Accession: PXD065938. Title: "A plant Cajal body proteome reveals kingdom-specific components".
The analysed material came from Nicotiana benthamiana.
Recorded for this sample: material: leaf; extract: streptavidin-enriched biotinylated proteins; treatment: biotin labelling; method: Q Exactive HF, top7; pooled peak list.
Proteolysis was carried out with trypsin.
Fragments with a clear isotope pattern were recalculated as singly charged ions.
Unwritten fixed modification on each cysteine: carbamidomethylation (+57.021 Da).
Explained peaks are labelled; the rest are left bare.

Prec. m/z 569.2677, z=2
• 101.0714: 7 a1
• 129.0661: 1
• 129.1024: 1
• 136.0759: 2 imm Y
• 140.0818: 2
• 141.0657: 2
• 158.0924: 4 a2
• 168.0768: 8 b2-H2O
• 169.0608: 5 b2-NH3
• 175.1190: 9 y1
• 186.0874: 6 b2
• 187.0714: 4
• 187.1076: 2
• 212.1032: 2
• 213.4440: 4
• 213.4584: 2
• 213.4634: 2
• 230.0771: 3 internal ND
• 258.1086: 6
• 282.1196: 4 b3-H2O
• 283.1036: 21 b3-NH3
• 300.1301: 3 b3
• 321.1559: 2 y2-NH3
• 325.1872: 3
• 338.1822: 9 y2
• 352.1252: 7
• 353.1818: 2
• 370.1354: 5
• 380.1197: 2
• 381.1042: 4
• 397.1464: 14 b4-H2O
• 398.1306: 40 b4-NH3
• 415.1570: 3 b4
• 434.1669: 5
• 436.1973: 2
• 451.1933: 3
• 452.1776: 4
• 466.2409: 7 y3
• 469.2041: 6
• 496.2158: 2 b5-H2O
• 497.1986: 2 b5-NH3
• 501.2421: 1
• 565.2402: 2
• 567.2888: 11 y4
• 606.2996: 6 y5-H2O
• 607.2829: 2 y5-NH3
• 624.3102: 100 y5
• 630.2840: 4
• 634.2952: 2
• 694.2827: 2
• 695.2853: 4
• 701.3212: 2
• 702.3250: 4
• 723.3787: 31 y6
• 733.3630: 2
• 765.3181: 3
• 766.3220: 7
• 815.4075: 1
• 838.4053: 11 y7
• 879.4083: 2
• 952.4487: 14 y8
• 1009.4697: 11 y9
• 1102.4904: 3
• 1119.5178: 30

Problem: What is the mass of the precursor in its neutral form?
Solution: Neutral mass = 2 × (m/z − 1.00728) = 1136.521 Da.

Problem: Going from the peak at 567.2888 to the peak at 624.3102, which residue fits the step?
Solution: The difference is 57.0214, which corresponds to glycine (G), residue mass 57.0215.

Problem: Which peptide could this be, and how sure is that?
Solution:
1. QGNDVGTQYR (0.99)